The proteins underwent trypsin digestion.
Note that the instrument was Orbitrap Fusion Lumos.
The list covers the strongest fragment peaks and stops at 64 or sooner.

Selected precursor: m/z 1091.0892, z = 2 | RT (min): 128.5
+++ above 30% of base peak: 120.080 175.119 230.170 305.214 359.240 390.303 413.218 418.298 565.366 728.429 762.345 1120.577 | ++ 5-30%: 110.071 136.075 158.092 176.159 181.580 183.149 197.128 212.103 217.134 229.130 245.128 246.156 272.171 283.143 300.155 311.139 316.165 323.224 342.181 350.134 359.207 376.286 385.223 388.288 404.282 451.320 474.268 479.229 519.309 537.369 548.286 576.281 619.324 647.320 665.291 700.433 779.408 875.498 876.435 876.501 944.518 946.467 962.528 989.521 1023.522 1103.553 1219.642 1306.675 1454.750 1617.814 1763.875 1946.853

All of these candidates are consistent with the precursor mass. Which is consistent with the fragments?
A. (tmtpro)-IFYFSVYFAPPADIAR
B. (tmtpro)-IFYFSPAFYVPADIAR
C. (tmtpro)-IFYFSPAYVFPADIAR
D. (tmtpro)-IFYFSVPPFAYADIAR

Answer: D, (tmtpro)-IFYFSVPPFAYADIAR.

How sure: 99%
Labelled peaks:
y1 +R	175.119
y2 +A	246.156
y3 +I	359.240
y4 +D	474.268
y7 +AYA	779.408
y9 +PF	1023.522
y10 +P	1120.577
y11 +V	1219.642
y12 +S	1306.675
y15 +FYF	1763.875
b1 +(tmtpro)-I	418.298
b2 +F	565.366
b3 +Y	728.429
b4 +F	875.498
b5 +S	962.528
y1-NH3	158.092
y2-NH3	229.130
y10-NH3	1103.553
b5-H2O	944.518
a1	390.303
a2	537.369
a3	700.433
int(VP)	197.128
int(PF-CO)	217.134
int(PF)	245.128
int(FY-CO)	283.143
int(ADI)	300.155
int(FY)	311.139
int(PFA)	316.165
int(PPF)	342.181
int(YAD)	350.134
int(PPFA)	413.218
int(PFAY)	479.229
int(PPFAY)	576.281
int(PPFAYA)	647.320
int(PFAYAD)	665.291
immonium F	120.080
immonium Y	136.075
intact tag	305.214
b4 isotope	876.501